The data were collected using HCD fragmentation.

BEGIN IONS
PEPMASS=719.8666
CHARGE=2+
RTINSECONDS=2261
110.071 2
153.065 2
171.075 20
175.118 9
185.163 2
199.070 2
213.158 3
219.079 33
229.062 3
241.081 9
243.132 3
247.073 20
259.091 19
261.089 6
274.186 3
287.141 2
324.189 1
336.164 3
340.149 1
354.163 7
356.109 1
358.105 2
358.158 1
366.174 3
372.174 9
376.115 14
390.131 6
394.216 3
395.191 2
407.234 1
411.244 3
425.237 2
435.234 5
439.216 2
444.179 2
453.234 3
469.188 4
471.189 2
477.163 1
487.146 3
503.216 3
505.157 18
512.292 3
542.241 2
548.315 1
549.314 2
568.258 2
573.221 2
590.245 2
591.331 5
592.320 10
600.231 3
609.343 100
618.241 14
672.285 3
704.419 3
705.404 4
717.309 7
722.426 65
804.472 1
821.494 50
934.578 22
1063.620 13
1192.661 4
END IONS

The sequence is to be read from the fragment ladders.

The precursor at m/z 719.8666 with charge 2+ has a neutral mass of 1437.719 Da.

y ions, from the C-terminus, starting at water plus a proton (19.018):
y1 175.118: +156.100 = R
y2 274.186: +99.068 = V
y3 411.244: +137.058 = H
y4 512.292: +101.048 = T
y5 609.343: +97.051 = P
y6 722.426: +113.083 = L/I
y7 821.494: +99.068 = V
y8 934.578: +113.084 = L/I
y9 1063.620: +129.042 = E
y10 1192.661: +129.041 = E
Subtracting the last y ion from MH+: 246.06 = a gap that may be D + M (this step gives no order)

The b ions, taken from the N-terminus, build up from a proton (1.007):
b2 247.073: +246.066 = a gap that may be D + M (this step gives no order)
b3 376.115: +129.042 = E
b4 505.157: +129.042 = E
b5 618.241: +113.084 = L/I
b6 717.309: +99.068 = V

Result: [gap 246.066]EELVLPTHVR, incomplete where a mass is shown. Leu and Ile weigh the same, so both are written L.

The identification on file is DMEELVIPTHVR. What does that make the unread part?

DM accounts for the 246.066 gap (calc. 246.067).
Peptide mass: 1437.729 Da (calculated).

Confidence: very strong, 99%
Peak assignments: 175.118 y1, 274.186 y2, 411.244 y3, 512.292 y4, 609.343 y5, 722.426 y6, 821.494 y7, 934.578 y8, 1063.620 y9, 1192.661 y10, 247.073 b2, 376.115 b3, 505.157 b4, 618.241 b5, 717.309 b6, 394.216 y3-NH3, 591.331 y5-H2O, 592.320 y5-NH3, 704.419 y6-H2O, 705.404 y6-NH3, 804.472 y7-NH3, 229.062 b2-H2O, 358.105 b3-H2O, 487.146 b4-H2O, 600.231 b5-H2O, 219.079 a2, 477.163 a4, 590.245 a5, 185.163 int LV-CO, 213.158 int LV, 241.081 int EE-H2O, 243.132 int EL, 259.091 int EE, 261.089 int ME, 336.164 int PTH, 354.163 int EEL-H2O, 372.174 int EEL, 390.131 int MEE, 435.234 int PTHV, 503.216 int MEEL, 110.071 Imm-H